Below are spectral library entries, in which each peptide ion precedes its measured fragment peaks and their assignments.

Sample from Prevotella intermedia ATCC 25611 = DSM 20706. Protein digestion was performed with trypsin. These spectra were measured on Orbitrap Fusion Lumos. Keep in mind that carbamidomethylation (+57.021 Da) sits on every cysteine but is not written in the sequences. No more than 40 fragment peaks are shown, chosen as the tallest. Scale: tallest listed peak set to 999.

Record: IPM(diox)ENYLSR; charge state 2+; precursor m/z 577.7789
86.096	99	imm(L/I)
110.071	17	?
120.081	13	?
129.102	18	?
136.076	58	imm(Y)
147.113	15	?
175.119	30	y1
183.149	24	a2
211.144	14	b2
233.095	57	int(PM(diox)-CO)
234.124	10	?
249.160	66	int(YL-CO)
261.091	108	int(PM(diox))
262.151	46	y2
267.109	11	?
277.154	12	int(YL)
375.235	31	y3
390.133	38	int(PM(diox)E)
504.177	17	int(PM(diox)EN)
512.232	34	y8-H2O 2+
512.726	40	y8-NH3 2+
521.238	999	y8 2+
538.299	36	y4
547.310	12	?
652.342	66	y5
667.240	13	int(PM(diox)ENY)
763.372	19	y6-H2O
781.384	166	y6
877.405	32	?
944.414	266	y7
1024.458	10	?
1040.468	18	?
1041.468	205	y8
Reliability: 90%

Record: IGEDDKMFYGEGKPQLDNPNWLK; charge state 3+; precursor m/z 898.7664
120.081	219	imm(F)
129.102	999	y1-H2O
130.086	203	y1-NH3
136.076	242	imm(Y)
143.118	172	a2
147.113	356	y1
159.092	412	imm(W)
171.113	221	b2
186.124	419	int(GK)
187.071	164	int(GE)
212.103	111	int(NP)
226.119	329	int(PQ)
260.197	234	y2
302.098	103	int(GED)
398.181	125	int(PNW)
415.183	111	b4
417.127	102	int(GEDD)
446.273	128	y3
530.213	109	b5
551.248	103	?
568.271	122	int(PQLDN)
612.822	151	y10 2+
657.373	238	y5
658.311	118	b6
771.346	100	?
771.416	225	y6
779.372	117	?
789.346	235	b7
886.442	215	y7
936.414	159	b8
937.430	100	?
953.977	157	?
985.531	133	?
999.530	180	y8
1019.498	113	?
1099.474	102	b9
1125.516	199	?
1127.580	120	y9
1224.636	970	y10
1357.573	175	?
Reliability: 99%

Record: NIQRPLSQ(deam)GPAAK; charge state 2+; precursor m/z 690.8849
129.102	509	y1-H2O
130.086	312	y1-NH3
147.113	585	y1
200.139	824	a2
218.150	721	y2
226.119	115	int(GPA)
228.135	213	b2
386.241	295	y4
443.262	601	y5
498.268	141	b9 2+
498.769	183	?
512.294	429	b4
546.795	153	b10 2+
547.295	161	b10 2+ M+1
572.305	105	y6
573.308	156	b11-H2O 2+
582.314	140	b11 2+
638.856	122	?
639.356	134	?
659.337	144	y7
681.879	118	parent-H2O 2+
682.375	391	parent-NH3 2+
682.874	411	parent-NH3 2+ M+1
692.888	126	?
722.430	177	b6
768.399	135	?
809.461	109	b7
810.461	131	?
869.474	340	y9
910.512	197	a8
938.506	697	b8
978.507	107	b9-NH3
995.527	999	b9
1135.622	359	y11-H2O
1153.633	156	y11
1154.636	190	y11 M+1
1163.617	448	b11
1206.656	265	a12
1234.653	501	b12
1252.668	162	?
Reliability: 99%